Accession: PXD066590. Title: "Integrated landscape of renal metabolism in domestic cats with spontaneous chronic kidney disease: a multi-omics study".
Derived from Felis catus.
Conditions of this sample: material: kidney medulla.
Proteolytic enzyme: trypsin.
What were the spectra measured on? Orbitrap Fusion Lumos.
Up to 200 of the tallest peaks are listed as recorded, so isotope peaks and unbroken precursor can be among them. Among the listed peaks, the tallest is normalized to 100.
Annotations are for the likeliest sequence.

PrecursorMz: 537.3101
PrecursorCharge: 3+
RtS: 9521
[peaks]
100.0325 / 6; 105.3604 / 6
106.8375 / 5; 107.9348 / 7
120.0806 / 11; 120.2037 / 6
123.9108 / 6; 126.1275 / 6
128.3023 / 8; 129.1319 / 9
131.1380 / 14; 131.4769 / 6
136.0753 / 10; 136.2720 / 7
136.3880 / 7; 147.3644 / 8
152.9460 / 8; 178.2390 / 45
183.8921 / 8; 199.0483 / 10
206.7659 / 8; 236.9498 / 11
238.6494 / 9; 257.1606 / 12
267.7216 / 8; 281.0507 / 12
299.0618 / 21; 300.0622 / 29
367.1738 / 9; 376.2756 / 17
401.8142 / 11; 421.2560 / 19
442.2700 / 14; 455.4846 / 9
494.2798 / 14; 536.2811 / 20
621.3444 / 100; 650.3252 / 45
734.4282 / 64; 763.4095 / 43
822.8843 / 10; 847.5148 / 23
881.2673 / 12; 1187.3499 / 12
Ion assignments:
421.2560 → y3
650.3252 → y5
763.4095 → y6
621.3444 → b3
734.4282 → b4
847.5148 → b5
257.1606 → y2-NH3
120.0806 → imm F
136.0753 → imm Y
126.1275 → reporter
129.1319 → reporter
131.1380 → reporter
Candidates:
- [+229.1629]-YLDLILNDFVR: firm, 99%
Chemical formula: C73[13C]4H121N16[15N]O20 | Theoretical neutral mass: 1608.9078 Da | Precursor mass error: +0.4 ppm | Cleavages seen: 5 of 10 | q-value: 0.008 | Protein match: Lysine--tRNA ligase (KARS1, A0ABI7W7T6) | Position in protein: 259-269 | Protein's organism: Felis catus | Precursor neutral mass: 1608.908 Da